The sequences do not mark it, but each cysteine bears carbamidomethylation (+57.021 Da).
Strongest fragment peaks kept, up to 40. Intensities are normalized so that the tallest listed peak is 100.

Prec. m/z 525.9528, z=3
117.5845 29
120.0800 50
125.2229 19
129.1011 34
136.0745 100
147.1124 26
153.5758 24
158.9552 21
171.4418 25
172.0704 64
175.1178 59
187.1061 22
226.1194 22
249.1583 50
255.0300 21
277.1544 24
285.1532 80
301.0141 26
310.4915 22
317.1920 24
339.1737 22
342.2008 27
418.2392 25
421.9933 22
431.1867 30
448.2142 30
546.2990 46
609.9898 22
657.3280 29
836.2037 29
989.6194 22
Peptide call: NGIYIIDLQQTAAR (99%)
Theoretical neutral mass: 1574.8417 Da
Matched intensity: 56%
Backbone bonds with an ion: 7 of 13
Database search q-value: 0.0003
Fragment matches:
| m/z | ion |
|---|---|
| 136.0745 | imm. Y |
| 172.0704 | b(2) |
| 175.1178 | y(1) |
| 249.1583 | int(IY-CO) |
| 277.1544 | int(IY) |
| 285.1532 | b(3) |
| 317.1920 | y(3) |
| 342.2008 | int(IID) |
| 418.2392 | y(4) |
| 431.1867 | b(4)-NH3 |
| 448.2142 | b(4) |
| 546.2990 | y(5) |
| 657.3280 | y(6)-NH3 |

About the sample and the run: Sample species: Nitrospira moscoviensis. The digestion used trypsin. The experiment used Q Exactive as its mass spectrometer.